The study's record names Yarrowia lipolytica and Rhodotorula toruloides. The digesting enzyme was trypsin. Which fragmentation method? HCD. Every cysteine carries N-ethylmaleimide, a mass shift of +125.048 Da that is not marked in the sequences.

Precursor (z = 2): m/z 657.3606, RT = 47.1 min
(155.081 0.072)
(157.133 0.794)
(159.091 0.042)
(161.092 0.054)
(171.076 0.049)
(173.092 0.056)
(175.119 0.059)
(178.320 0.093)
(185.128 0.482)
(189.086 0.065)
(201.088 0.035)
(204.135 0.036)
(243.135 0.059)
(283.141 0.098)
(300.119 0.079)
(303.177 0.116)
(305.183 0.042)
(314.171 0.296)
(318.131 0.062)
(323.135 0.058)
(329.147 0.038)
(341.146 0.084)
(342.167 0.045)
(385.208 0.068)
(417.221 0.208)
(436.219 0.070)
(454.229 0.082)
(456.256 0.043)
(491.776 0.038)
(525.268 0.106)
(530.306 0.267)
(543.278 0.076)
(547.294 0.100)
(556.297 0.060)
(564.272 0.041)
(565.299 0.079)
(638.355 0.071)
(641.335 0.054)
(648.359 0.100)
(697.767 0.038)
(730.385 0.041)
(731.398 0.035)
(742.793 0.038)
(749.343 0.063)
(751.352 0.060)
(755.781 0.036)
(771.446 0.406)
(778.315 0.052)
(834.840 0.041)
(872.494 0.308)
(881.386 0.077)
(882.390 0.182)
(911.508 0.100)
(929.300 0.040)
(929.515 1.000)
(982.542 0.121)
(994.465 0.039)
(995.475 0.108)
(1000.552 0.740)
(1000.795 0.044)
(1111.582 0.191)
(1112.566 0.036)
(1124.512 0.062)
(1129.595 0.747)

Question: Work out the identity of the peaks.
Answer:
929.515 → y9
157.133 → a2
1129.595 → y11
1000.552 → y10
185.128 → b2
771.446 → y7
872.494 → y8
314.171 → b3
530.306 → y5
417.221 → y4
1111.582 → y11-H2O
982.542 → y10-H2O
303.177 → y3
525.268 → b6-H2O
648.359 → precursor-H2O++
911.508 → y9-H2O
565.299 → y11++
543.278 → b6
638.355 → b7-H2O
385.208 → b4
556.297 → y11-H2O++
175.119 → y1
243.135 → int. IE
173.092 → int. EA-CO
641.335 → y6-NH3
456.256 → y9-H2O++
491.776 → y10-H2O++
1112.566 → y11-NH3
201.088 → int. EA

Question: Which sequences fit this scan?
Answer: AIEAGTIQLNGAR [very strong]

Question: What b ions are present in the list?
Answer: b2, b3, b4 and b6.

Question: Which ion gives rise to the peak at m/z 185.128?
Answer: The m/z 185.128 peak is b2, meaning the first 2 residues (AI), charge 1+.

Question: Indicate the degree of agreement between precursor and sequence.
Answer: Theory gives m/z 657.3622; the error is then -2.5 ppm.